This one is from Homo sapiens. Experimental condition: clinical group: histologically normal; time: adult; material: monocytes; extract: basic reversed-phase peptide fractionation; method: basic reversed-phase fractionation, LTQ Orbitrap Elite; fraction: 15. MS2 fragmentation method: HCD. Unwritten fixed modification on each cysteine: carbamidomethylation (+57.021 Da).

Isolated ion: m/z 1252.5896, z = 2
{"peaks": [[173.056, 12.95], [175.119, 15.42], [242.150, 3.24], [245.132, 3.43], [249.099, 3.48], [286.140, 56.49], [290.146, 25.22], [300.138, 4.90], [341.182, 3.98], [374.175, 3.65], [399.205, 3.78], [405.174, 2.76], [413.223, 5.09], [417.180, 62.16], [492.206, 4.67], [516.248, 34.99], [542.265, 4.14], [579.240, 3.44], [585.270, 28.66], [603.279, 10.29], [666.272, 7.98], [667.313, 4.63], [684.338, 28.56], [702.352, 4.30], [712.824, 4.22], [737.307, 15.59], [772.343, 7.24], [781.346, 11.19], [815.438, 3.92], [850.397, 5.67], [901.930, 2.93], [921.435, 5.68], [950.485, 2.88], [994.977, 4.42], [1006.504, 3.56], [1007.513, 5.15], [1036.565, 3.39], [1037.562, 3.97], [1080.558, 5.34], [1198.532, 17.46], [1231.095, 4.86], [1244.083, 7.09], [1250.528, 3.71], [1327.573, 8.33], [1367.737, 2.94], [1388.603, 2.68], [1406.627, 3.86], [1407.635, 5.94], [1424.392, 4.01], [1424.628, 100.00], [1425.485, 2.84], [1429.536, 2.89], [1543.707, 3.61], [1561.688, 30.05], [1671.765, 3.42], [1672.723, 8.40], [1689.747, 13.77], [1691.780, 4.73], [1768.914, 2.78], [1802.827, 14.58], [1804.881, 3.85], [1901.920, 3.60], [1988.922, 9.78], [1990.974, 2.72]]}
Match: [+43.0058]-ELMVSVLQHPEGGYAIASSSDDR
Est. probability: 99%
Close rivals: none found
Elemental formula: C105H166N30O39S
Precursor error: -0.1 ppm
Explained intensity: 86%
Cleavages seen: 20 of 22
From protein: Ubiquitin-like modifier-activating enzyme ATG7 (ATG7, O95352)
Taxon: Homo sapiens
Order not shown by the fragments: G12-Y14
Peak assignments: b1+ 173.056, y1+ 175.119, int. LQ 242.150, int. LM 245.132, b2+ 286.140, y2+ 290.146, y3+ 405.174, b3+ 417.180, y4+ 492.206, b4+ 516.248, y5+ 579.240, b5-H2O+ 585.270, b5+ 603.279, y6+ 666.272, b6-H2O+ 684.338, b6+ 702.352, y14++ 712.824, y7+ 737.307, y15-H2O++ 772.343, y15++ 781.346, b7+ 815.438, y8+ 850.397, y17++ 901.930, y9+ 921.435, y19++ 994.977, b9+ 1080.558, y12+ 1198.532, prec-NH3++ 1244.083, y13+ 1327.573, y14-H2O+ 1406.627, y14-H2O+ 13C 1407.635, y14+ 1424.628, y15+ 1561.688, y16-NH3+ 1672.723, y16+ 1689.747, y17+ 1802.827, y18+ 1901.920, y19+ 1988.922